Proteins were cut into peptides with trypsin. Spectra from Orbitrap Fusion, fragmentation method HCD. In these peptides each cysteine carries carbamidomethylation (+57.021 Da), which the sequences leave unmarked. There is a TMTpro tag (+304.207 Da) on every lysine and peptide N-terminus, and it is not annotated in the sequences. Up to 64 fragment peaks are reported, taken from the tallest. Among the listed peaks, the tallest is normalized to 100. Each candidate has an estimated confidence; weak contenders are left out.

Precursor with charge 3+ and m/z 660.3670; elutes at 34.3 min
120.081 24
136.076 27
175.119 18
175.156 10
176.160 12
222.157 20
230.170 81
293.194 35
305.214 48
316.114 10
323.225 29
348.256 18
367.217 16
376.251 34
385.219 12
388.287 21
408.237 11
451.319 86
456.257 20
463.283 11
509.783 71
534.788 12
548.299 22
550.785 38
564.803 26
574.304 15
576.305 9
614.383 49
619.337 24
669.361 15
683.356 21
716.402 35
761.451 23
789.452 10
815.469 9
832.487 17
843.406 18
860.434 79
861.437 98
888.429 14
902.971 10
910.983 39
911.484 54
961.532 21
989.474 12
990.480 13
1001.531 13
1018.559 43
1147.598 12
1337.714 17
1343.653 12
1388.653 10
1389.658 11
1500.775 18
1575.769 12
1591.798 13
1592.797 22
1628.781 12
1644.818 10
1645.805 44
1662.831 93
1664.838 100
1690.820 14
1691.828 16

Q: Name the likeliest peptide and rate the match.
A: ASNRVADEAFYK
Posterior probability: 0.99

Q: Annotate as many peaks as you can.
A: [(120.081, "imm. F"), (136.076, "imm. Y"), (305.214, "whole tag"), (316.114, "internal ADE"), (348.256, "a1"), (367.217, "b4 2+"), (376.251, "b1"), (408.237, "b5-NH3 2+"), (451.319, "y1"), (463.283, "b2"), (509.783, "b7 2+"), (574.304, "b8 2+"), (614.383, "y2"), (683.356, "b10 2+"), (716.402, "b4-NH3"), (761.451, "y3"), (815.469, "b5-NH3"), (832.487, "b5"), (961.532, "y5"), (1001.531, "b7-NH3"), (1018.559, "b7"), (1147.598, "b8")]